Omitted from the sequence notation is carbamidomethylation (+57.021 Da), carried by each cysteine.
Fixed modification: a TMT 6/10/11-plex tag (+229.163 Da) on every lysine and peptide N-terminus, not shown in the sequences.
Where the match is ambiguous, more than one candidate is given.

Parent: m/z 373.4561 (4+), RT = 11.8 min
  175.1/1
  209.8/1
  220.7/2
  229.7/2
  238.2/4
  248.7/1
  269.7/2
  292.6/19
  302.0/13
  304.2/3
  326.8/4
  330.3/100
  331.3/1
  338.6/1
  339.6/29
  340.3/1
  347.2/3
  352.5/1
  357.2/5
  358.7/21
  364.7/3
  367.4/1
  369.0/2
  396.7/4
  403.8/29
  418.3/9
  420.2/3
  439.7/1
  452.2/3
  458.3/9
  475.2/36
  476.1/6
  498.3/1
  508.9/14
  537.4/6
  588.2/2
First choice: EHRPGPIGNER
Confidence: 99%
Elemental formula: C60[13C]4H104N21[15N]O19; Calculated monoisotopic mass: 1489.7953 Da; Precursor error: +0.0 ppm; Share of listed intensity explained: 54%; Bond coverage: 6 of 10; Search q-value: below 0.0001; Organism: Mus musculus; Residues the ladder does not order: E1-R3, P4-G5, E10-R11
Fragment annotation:
mz,ion
238.2,y4^2
302.0,b6^3
304.2,y2
339.6,b7^3
358.7,b8^3
403.8,b5^2
418.3,y3
420.2,y8^2
452.2,b6^2
458.3,y4-NH3
475.2,y4
476.1,y4 M+1
508.9,b7^2
537.4,b8^2

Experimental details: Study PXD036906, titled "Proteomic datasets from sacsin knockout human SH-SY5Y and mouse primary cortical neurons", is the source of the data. Origin (species): Mus musculus. The study asks how loss of sacsin, the protein mutated in the inherited cerebellar ataxia ARSACS, causes cellular deficits. Sacsin knockout and wild type human SH-SY5Y cells and mouse primary cortical neurons were profiled by proteome, phosphoproteome, kinome and surfaceome analyses. The single run here is a TMT-multiplexed primary neuron proteome search result that combines both genotypes. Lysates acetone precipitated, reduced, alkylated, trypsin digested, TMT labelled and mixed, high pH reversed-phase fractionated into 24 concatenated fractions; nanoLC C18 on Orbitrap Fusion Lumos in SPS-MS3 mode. The sample was digested using trypsin. The spectra were recorded with CID fragmentation. Fragment tolerance: 0.5 m/z.